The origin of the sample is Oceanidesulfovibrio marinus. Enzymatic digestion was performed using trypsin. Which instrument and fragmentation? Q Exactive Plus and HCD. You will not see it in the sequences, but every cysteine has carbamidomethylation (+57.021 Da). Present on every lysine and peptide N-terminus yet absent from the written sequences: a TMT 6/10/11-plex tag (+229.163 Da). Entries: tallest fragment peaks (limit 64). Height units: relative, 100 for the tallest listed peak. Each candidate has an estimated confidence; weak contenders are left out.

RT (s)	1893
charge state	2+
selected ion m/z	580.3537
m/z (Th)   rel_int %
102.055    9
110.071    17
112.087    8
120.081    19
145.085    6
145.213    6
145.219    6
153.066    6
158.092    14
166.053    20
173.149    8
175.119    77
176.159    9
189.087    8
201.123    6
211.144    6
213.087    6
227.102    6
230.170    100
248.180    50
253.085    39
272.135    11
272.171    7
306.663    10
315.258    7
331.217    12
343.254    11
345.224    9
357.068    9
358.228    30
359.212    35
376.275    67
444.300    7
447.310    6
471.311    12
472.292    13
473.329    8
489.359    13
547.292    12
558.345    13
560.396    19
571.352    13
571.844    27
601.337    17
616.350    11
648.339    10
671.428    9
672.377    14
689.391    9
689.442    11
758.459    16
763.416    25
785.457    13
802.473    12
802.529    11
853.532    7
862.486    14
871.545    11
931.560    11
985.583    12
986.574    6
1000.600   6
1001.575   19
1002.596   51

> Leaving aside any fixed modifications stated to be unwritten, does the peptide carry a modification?
None to report.

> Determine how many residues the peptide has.
The peptide is 8 residues long.

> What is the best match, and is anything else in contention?
QISLSLNR
Confidence: confident

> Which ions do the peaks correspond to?
112.087 = imm. R-NH3; 158.092 = y1-NH3; 175.119 = y1; 230.170 = tag ion; 272.135 = y2-NH3; 358.228 = b1; 471.311 = b2; 558.345 = b3; 571.352 = p-H2O^2; 571.844 = p-NH3^2; 671.428 = b4; 689.391 = y6; 758.459 = b5; 785.457 = y7-NH3; 802.473 = y7; 853.532 = b6-H2O; 871.545 = b6; 985.583 = b7

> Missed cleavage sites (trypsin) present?
Missed sites: 0.

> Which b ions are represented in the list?
b1, b2, b3, b4, b5, b6 and b7.

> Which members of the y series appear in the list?
y1, y6 and y7.